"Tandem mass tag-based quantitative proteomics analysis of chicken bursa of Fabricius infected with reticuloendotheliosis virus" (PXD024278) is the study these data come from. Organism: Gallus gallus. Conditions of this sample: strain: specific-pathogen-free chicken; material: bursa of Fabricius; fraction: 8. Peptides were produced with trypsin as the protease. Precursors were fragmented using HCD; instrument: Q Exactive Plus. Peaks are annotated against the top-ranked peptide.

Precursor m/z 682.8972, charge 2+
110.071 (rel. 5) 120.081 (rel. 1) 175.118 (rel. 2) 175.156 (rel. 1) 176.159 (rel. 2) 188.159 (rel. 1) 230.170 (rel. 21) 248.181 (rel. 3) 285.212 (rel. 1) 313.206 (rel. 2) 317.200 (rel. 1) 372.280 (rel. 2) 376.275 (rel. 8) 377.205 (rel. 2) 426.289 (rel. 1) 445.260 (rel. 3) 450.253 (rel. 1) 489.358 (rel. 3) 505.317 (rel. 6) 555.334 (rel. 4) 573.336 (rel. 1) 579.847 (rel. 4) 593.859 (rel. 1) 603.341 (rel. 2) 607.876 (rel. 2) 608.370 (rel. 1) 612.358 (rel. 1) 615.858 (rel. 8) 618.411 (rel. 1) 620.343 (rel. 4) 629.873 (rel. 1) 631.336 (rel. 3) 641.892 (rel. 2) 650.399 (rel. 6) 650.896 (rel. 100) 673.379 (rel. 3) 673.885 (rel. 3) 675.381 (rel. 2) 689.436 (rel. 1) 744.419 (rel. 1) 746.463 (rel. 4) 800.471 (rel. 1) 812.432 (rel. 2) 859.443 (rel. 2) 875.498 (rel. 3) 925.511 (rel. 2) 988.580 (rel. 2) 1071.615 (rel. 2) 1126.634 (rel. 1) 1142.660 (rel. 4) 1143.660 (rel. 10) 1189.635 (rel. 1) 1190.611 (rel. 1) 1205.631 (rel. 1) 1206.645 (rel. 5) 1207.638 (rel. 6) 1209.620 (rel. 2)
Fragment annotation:
650.896 → precursor-64^2
230.170 → tag ion
376.275 → y1
746.463 → y5
555.334 → b3-64
673.885 → precursor-18^2
489.358 → y2
875.498 → y6
812.432 → b6-64
988.580 → y7
925.511 → b7-64
377.205 → b1
612.358 → b4-64
618.411 → y3
426.289 → b2-64
689.436 → y4
Candidates, best first:
1. [TMT6plex]-M[Oxidation]LEGAELK[TMT6plex]	90%
Modifications: a TMT 6/10/11-plex tag on the N-terminus, oxidation on M1 and a TMT 6/10/11-plex tag on K8 | Molecular formula: C54[13C]8H107N11[15N]2O18S | Calculated mass: 1363.7787 Da | Protein: Sulfhydryl oxidase (QSOX2, A0A8V1AD29) | Organism: Gallus gallus | Neutral mass: 1363.780 Da